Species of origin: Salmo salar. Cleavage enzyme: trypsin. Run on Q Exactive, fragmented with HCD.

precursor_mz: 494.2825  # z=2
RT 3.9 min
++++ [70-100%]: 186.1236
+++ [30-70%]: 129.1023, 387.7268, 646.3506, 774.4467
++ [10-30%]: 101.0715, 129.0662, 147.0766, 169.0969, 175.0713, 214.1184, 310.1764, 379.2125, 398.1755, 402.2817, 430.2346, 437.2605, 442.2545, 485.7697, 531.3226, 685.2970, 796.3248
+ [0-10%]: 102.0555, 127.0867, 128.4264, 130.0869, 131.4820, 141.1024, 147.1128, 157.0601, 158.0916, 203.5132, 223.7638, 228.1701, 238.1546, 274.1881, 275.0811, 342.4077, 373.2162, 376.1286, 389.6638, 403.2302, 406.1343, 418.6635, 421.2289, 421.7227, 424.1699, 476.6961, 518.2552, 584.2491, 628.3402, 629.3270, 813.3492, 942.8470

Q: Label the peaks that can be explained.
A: 102.0555 [imm. E], 129.1023 [y1-H2O], 130.0869 [y1-NH3], 147.1128 [y1], 186.1236 [a2], 214.1184 [b2], 228.1701 [int(VK)], 379.2125 [y6-NH3 2+], 387.7268 [y6 2+], 402.2817 [y3], 421.2289 [b7 2+], 437.2605 [y7 2+], 485.7697 [precursor-NH3 2+], 531.3226 [y4], 628.3402 [y5-H2O], 629.3270 [y5-NH3], 646.3506 [y5], 774.4467 [y6]

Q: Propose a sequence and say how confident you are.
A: NVKDEVRK (very strong)

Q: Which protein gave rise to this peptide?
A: Fibrinogen beta chain (LOC106578170, A0A1S3NAJ7), residues 118 to 125.